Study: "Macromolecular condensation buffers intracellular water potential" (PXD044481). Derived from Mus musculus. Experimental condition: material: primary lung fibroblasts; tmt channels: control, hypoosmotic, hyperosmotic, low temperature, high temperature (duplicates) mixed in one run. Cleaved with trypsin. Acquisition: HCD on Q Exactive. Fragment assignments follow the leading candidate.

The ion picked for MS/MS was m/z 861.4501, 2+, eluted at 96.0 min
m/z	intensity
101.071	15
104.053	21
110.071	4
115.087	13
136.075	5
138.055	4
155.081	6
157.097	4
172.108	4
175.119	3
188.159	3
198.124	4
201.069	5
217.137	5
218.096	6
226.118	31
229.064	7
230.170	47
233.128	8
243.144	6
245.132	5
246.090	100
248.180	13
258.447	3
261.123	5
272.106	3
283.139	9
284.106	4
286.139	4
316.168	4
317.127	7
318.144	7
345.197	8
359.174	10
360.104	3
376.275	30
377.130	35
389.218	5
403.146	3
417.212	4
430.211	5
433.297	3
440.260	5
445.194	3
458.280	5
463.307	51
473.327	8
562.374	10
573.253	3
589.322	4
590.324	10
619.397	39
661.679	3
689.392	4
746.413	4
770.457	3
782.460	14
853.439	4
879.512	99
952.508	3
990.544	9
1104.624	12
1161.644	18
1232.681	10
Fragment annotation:
| m/z | ion |
|---|---|
| 376.275 | y1 |
| 463.307 | y2 |
| 562.374 | y3 |
| 619.397 | y4 |
| 782.460 | y5 |
| 879.512 | y6 |
| 1104.624 | y8 |
| 1161.644 | y9 |
| 1232.681 | y10 |
| 246.090 | b2 |
| 377.130 | b3 |
| 990.544 | y7-NH3 |
| 229.064 | b2-NH3 |
| 360.104 | b3-NH3 |
| 218.096 | a2 |
| 155.081 | GP internal |
| 157.097 | GV internal |
| 198.124 | PQ-CO internal |
| 217.137 | ML-CO internal |
| 226.118 | PQ internal |
| 233.128 | PY-CO internal |
| 245.132 | ML internal |
| 261.123 | PY internal |
| 283.139 | GPQ internal |
| 316.168 | MLA internal |
| 318.144 | PYG internal |
| 359.174 | NML internal |
| 417.212 | PYGV internal |
| 430.211 | NMLA internal |
| 101.071 | immonium Q |
| 104.053 | immonium M |
| 136.075 | immonium Y |
| 230.170 | whole tag |
Match: MNMLAGPQPYGVSK(tmt)
Conf.: confident
Mods: a TMT 6/10/11-plex tag on K14 | Formula: C73[13C]4H125N18[15N]O21S2 | Calculated mass: 1720.8843 Da | Mass error: +0.8 ppm | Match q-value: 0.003 | Precursor neutral mass: 1720.886 Da | Order not fixed by the main ion series: M1-N2, P7-Q8